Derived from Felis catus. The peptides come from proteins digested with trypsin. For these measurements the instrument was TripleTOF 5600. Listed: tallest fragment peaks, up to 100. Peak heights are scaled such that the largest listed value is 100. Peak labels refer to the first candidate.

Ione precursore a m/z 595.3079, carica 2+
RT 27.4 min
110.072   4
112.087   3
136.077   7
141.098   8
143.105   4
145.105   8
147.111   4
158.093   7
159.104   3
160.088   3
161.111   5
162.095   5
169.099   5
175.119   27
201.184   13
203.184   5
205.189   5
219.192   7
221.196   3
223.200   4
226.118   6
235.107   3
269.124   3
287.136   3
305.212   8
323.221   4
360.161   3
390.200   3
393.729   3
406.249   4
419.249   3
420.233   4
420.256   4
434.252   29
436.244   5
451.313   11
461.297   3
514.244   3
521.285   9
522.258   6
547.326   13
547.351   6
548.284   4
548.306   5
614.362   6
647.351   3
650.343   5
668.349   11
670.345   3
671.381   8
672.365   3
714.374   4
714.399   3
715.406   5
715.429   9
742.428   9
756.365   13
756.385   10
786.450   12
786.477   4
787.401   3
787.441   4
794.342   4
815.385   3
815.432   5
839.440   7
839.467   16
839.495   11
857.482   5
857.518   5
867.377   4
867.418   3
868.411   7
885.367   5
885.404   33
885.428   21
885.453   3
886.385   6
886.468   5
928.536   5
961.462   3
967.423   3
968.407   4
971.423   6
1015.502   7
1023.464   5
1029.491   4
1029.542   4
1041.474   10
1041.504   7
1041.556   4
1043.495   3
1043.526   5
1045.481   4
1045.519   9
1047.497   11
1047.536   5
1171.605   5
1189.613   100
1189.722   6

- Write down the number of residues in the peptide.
  A total of 7 residues.

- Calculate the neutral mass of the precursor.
  1188.601 Da, obtained as 2 × (m/z − 1.00728).

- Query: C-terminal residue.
  Arginine, i.e. R.

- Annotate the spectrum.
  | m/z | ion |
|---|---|
| 175.12 | y1 |
| 522.26 | y4 |
| 756.37 | y6 |
| 434.25 | b1 |
| 521.29 | b2 |
| 668.35 | b3 |
| 815.43 | b4 |
| 886.47 | b5 |
| 1015.50 | b6 |
| 158.09 | y1-17 |
| 287.14 | y2-17 |
| 650.34 | b3-18 |
| 1189.61 | parent |
| 112.09 | imm. R-17 |
| 305.21 | cleaved tag |

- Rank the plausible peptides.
  1. (itraq8)-ESFFAER: confident, 98%

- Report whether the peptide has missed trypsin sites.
  Count: 0.

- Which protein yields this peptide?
  NADPH oxidase 5 (GRIN3B, A0ABI7YWZ7), residues 147 to 153.

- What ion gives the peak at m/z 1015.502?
  The m/z 1015.502 peak is b6, meaning the first 6 residues (ESFFAE), charge 1+.